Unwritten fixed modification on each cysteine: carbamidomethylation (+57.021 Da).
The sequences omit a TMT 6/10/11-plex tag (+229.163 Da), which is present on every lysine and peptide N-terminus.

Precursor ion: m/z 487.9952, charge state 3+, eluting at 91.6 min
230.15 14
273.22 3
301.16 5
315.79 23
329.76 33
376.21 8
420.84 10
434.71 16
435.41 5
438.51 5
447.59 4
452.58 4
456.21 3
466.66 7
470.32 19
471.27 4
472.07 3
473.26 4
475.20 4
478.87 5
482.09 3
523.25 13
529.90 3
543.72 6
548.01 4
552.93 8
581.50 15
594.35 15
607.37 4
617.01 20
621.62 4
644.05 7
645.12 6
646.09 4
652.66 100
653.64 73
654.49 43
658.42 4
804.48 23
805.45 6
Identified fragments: 376.21 is y1, 523.25 is y2, 594.35 is y3, 804.48 is y5, 581.50 is y6^2+, 301.16 is b1, 658.42 is b2, 329.76 is b2^2+, 434.71 is b4^2+, 470.32 is b5^2+, 543.72 is b6^2+, 273.22 is a1, 805.45 is y5 isotope
Top candidate: AKPIAFK (98%)
Modified residues: only the fixed ones
Calculated mass: 1460.9688 Da
Error: -3.4 ppm
Intensity explained: 31%
Cleavages seen: 5 of 6
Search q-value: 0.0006

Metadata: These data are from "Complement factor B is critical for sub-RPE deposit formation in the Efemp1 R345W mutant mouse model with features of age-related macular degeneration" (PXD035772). Sampled organism(s): Mus musculus. The study tests whether alternative complement pathway factor B (Cfb) is needed for sub-RPE deposit formation in Efemp1 R345W knock-in mice, a model with features of age-related macular degeneration. Eye proteomes from aged mice of different genotypes were compared by TMT11 multiplexed quantitative proteomics. All runs are fractions of one pooled labelled sample. The protease used was trypsin. MS instrument: Orbitrap Fusion Lumos | fragmentation: CID. Fragment masses are of low resolution, good to about 0.5 m/z.